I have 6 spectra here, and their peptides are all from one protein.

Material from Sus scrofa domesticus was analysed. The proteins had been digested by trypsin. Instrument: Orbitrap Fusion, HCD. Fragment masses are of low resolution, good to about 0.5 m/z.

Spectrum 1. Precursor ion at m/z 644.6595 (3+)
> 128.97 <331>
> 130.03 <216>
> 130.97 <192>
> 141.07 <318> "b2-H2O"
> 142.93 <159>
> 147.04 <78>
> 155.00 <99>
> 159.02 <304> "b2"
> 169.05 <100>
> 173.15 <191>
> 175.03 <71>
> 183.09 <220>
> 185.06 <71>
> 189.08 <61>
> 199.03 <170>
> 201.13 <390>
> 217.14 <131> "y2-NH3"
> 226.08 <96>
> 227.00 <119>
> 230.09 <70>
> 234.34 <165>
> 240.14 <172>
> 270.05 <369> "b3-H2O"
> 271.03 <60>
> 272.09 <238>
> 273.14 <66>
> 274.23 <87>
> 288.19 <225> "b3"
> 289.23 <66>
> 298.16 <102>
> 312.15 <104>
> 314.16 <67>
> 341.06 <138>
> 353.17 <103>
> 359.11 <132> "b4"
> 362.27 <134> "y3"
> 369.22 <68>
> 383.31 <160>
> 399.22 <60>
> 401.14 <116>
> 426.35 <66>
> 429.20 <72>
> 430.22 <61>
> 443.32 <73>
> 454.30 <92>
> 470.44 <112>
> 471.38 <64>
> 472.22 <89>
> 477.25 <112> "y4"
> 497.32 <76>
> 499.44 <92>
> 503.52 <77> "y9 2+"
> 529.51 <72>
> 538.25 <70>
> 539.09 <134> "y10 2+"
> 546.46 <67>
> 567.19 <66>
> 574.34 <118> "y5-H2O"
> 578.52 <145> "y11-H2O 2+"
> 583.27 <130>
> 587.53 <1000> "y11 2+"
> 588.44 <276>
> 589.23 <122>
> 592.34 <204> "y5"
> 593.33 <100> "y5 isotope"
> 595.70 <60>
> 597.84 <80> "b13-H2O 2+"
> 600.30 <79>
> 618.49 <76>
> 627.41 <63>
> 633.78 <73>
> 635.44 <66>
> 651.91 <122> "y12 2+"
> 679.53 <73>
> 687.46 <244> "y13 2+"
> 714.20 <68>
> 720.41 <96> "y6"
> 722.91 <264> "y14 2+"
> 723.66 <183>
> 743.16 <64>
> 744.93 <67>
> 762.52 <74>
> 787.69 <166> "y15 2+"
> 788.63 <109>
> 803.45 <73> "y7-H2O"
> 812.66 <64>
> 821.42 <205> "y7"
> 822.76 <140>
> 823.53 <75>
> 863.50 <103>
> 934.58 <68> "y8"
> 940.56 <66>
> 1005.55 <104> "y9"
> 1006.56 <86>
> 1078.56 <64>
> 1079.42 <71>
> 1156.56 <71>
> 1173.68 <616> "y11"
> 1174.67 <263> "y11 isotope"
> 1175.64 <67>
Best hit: ASEAEAAEPAALTKDDKSK, 99%

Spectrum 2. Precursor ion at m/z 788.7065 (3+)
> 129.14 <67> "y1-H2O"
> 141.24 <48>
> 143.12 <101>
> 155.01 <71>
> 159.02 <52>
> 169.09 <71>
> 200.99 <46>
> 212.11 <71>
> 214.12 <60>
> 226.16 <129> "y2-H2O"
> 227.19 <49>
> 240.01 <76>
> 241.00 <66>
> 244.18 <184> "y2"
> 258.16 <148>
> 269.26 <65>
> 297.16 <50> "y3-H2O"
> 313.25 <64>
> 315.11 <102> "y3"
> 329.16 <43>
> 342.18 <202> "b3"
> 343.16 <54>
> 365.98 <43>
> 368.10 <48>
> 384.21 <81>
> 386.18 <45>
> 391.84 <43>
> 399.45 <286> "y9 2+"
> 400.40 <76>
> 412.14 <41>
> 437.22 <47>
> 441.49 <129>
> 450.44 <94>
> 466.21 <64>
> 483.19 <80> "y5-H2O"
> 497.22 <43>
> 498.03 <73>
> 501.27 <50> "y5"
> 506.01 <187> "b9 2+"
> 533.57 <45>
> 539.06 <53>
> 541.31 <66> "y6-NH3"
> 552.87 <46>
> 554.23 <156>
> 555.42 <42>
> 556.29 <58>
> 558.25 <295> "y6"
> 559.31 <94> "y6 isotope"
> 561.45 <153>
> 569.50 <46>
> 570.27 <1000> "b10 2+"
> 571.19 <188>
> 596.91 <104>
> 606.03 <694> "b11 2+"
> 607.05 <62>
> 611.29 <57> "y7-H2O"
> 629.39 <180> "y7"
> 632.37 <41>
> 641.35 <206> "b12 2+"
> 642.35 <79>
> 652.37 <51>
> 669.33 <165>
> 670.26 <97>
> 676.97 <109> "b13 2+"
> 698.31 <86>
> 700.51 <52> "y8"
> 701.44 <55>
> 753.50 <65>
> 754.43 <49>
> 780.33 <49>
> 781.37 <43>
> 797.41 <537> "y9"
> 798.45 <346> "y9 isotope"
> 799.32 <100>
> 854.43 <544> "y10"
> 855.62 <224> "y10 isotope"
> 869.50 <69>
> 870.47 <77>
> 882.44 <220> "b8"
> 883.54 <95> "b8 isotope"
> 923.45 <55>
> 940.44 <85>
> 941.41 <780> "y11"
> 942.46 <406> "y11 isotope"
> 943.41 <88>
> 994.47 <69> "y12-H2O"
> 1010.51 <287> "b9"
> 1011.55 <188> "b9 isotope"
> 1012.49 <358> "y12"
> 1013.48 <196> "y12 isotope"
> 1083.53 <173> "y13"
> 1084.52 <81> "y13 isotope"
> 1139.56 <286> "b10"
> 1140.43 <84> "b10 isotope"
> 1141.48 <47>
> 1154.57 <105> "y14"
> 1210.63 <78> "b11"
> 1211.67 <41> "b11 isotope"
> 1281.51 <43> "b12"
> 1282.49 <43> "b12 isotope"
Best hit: (-17.03)-QETPKDAEQEAAAASGPAAGGEAPK, 99%

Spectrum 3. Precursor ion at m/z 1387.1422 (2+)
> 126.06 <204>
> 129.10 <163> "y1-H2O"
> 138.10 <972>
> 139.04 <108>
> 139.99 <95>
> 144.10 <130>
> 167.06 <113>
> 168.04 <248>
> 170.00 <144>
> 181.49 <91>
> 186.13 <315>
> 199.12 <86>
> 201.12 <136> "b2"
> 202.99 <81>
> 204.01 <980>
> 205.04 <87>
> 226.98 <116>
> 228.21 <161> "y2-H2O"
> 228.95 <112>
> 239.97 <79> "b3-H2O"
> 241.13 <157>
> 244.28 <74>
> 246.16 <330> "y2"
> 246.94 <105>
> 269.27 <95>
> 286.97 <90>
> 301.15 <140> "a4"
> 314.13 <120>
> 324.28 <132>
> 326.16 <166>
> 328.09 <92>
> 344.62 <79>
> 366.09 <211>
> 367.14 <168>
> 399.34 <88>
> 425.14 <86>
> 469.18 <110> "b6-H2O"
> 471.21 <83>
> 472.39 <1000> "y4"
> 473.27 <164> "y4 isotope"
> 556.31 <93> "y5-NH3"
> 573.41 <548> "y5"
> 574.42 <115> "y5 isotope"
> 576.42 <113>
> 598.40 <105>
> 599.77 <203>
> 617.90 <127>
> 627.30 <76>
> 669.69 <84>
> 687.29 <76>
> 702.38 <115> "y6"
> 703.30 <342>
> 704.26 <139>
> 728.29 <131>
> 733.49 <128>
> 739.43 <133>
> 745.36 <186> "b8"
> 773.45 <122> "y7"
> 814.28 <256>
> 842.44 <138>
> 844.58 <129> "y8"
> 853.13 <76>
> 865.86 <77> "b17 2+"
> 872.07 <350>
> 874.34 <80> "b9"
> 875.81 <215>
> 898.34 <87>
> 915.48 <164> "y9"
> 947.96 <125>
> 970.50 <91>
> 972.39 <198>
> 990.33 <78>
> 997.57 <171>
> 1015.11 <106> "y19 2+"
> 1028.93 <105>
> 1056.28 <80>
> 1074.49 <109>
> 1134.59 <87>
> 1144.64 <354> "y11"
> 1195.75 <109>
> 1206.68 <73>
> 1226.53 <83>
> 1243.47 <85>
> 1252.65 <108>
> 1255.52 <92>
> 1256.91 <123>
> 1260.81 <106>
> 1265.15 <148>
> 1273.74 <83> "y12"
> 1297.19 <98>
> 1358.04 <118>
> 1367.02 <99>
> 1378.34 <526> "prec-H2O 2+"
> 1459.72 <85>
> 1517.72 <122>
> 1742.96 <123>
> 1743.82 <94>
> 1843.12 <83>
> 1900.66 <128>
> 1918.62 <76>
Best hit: AEGAGTEEEGTPKENETQAAAETPEVK, 99%

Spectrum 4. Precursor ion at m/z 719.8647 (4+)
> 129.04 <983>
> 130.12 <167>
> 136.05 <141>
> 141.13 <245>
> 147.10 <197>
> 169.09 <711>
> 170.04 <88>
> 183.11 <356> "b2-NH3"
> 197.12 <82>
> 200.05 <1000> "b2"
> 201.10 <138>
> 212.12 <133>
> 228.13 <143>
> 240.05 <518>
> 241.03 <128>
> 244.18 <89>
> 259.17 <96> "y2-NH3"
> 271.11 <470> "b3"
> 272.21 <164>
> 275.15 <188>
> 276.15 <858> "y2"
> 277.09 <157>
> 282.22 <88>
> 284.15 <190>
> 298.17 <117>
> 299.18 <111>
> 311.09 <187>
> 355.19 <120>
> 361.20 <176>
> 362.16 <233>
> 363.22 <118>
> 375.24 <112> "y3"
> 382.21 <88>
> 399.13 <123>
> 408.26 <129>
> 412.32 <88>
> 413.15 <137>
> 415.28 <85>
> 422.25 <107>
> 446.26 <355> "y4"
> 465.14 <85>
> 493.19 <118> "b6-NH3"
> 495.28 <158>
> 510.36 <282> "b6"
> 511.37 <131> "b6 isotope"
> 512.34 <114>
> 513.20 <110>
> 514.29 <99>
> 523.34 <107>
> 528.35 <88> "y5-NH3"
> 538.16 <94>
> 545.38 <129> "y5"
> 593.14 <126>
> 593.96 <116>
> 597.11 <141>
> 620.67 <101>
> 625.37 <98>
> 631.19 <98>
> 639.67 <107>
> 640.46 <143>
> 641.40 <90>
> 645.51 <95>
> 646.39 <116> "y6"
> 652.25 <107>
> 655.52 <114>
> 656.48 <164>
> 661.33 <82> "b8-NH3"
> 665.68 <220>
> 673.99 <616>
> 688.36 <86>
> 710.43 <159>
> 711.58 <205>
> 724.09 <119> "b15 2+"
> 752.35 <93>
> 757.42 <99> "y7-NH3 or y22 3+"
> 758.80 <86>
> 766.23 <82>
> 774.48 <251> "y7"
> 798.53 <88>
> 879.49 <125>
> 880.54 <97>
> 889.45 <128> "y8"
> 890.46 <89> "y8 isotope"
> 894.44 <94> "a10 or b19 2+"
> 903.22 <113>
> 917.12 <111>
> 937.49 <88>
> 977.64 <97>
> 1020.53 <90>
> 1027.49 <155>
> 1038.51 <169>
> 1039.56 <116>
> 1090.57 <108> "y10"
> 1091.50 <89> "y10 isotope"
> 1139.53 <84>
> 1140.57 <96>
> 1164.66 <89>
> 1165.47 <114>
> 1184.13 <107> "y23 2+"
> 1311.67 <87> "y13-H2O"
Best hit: AQAPAAPADEVKPAETPAANSDQTVAVKE, 99%

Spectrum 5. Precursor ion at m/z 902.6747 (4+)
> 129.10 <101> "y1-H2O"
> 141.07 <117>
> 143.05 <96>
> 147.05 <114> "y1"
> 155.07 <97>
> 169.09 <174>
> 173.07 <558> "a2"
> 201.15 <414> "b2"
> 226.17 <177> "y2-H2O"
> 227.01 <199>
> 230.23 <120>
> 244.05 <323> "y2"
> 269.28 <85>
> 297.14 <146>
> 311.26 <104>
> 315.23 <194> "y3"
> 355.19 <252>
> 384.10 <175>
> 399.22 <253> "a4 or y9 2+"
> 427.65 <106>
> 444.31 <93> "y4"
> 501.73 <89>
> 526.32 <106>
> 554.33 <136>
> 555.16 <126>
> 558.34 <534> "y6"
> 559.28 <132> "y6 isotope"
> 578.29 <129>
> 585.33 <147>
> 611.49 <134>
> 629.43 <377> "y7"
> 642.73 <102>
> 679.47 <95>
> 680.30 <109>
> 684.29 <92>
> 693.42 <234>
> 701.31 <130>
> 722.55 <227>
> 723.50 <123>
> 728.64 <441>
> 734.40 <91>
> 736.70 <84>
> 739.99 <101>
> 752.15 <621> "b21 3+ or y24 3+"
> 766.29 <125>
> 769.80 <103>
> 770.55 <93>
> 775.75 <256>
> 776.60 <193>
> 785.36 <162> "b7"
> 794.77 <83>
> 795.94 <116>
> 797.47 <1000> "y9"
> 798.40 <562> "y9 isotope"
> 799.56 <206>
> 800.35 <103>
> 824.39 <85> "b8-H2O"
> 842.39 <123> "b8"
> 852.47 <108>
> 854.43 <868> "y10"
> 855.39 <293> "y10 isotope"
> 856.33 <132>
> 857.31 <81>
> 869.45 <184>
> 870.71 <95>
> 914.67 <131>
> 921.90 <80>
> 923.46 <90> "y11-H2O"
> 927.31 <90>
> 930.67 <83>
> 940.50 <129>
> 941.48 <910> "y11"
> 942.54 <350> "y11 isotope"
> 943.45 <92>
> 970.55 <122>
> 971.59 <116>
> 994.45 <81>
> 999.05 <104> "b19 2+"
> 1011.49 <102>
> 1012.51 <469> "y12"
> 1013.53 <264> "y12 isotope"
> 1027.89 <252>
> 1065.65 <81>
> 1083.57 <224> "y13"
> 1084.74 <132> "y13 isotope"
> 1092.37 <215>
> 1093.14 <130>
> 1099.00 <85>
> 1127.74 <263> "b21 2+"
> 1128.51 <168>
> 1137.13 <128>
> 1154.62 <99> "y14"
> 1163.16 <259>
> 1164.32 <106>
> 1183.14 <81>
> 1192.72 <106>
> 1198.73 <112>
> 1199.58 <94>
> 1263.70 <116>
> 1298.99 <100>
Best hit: AEPEQTEGAEGKQETPKDAEQEAAAASGPAAGGEAPK, 99%

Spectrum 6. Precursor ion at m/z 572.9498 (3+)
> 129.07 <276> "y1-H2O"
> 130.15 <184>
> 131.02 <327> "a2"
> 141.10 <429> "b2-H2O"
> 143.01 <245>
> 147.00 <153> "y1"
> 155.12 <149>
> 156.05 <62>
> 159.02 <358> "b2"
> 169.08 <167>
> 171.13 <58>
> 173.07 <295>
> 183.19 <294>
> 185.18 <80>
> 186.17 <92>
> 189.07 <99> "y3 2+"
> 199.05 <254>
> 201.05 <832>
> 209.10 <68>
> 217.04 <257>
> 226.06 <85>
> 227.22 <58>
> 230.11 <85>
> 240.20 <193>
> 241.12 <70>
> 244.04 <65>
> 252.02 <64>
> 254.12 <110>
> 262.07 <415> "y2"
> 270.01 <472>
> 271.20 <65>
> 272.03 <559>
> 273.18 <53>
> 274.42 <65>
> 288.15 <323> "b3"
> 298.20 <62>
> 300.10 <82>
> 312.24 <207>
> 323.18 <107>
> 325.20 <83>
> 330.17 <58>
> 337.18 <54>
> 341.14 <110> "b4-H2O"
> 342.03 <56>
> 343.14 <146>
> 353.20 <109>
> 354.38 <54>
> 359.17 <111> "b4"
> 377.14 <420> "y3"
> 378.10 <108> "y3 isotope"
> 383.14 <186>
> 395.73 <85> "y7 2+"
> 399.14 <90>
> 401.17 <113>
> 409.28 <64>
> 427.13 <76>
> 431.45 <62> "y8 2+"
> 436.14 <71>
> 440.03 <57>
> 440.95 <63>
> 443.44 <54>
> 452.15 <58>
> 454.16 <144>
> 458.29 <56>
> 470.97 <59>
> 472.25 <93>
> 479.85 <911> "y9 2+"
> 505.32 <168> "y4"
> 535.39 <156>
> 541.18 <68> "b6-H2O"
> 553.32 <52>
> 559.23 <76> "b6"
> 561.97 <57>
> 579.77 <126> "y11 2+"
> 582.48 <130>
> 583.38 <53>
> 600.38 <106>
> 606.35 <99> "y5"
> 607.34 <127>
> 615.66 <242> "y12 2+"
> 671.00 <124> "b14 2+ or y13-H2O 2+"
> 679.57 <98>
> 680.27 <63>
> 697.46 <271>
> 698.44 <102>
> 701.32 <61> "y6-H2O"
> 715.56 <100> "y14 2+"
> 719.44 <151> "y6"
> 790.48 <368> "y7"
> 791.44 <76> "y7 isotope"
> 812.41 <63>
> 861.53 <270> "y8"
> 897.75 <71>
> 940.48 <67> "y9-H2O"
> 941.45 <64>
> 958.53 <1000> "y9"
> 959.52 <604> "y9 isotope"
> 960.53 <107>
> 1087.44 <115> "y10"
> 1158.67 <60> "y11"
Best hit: ASEAEAAEPAALTKDDK, 99%

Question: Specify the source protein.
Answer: Brain abundant membrane attached signal protein 1 (BASP1, A0A8D0PSH7).

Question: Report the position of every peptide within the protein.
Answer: AEGAGTEEEGTPKENETQAAAETPEVK (26-52), AEPEQTEGAEGKQETPKDAEQEAAAASGPAAGGEAPK (89-125), QETPKDAEQEAAAASGPAAGGEAPK (101-125), ASEAEAAEPAALTKDDK (126-142), ASEAEAAEPAALTKDDKSK (126-144), AQAPAAPADEVKPAETPAANSDQTVAVKE (200-228).

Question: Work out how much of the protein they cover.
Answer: The coverage comes to 112 of 228 residues, or 49%.